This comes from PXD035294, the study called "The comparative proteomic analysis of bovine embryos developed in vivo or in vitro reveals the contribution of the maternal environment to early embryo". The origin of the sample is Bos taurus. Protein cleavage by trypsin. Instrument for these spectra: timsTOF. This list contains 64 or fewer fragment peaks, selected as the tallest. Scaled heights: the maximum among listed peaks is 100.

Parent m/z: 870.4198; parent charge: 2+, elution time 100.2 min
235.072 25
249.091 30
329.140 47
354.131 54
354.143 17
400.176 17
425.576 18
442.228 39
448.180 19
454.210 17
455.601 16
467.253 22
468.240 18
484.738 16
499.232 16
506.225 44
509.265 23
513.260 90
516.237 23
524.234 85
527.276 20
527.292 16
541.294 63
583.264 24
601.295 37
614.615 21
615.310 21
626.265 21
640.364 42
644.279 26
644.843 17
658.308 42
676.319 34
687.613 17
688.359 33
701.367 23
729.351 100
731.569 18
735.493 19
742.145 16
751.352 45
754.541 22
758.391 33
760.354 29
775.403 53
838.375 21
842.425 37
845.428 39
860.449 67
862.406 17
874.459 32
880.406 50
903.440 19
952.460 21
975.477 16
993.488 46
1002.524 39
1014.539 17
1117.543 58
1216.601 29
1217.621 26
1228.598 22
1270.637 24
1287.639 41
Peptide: DVNLASFIEQVAVSM[Oxidation]T
Estimated probability: 99%
Elemental formula: C75H122N18O27S; Calculated monoisotopic mass: 1738.8448 Da; Matched intensity: 47%; Order taken from the database: D1-N3, S6-F7, S14-T16
What each peak is: 729.351 b7-18, 513.260 b5, 524.234 y5, 860.449 b8, 1117.543 b10, 354.131 y3, 880.406 y8, 329.140 b3, 993.488 y9, 751.352 y7, 506.225 y5-18, 1287.639 b12, 442.228 b4, 842.425 b8-18, 249.091 y2-18, 1216.601 b11, 235.072 int SM[Oxidation], 583.264 b6-17, 1270.637 b12-17, 862.406 y8-18, 975.477 y9-18